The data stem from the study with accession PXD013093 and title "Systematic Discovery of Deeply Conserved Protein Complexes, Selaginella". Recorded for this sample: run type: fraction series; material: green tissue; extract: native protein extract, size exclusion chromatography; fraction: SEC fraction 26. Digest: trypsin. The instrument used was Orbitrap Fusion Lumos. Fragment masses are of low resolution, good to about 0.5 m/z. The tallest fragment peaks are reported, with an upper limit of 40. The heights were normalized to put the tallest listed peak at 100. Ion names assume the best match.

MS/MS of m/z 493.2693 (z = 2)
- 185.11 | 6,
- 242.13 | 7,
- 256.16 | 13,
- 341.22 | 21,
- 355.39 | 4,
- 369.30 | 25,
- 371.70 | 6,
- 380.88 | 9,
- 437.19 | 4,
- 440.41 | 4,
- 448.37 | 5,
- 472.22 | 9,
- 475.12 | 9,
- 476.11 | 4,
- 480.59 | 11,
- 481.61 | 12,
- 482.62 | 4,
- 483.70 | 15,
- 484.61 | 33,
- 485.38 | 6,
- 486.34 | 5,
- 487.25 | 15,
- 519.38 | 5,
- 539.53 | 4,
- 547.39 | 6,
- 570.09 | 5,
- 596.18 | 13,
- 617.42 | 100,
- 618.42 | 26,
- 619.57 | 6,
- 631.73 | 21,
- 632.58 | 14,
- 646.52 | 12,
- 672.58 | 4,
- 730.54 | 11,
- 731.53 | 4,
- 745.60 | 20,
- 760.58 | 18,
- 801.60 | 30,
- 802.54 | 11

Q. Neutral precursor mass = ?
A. By the relation M = (m/z − 1.00728) × 2, M is 984.524 Da.

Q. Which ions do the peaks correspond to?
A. y5 = 617.42, y6 = 730.54, y7 = 801.60, b2 = 185.11, b3 = 256.16, b4 = 369.30, b5-H2O = 448.37, precursor-H2O++ = 484.61, y5 isotope = 618.42, y6 isotope = 731.53, y7 isotope = 802.54

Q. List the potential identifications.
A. {"LAALPDETR": "near certain, 99%"}

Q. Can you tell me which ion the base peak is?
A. The annotation at m/z 617.42 is y5, which stands for the last 5 residues (PDETR), charge 1+.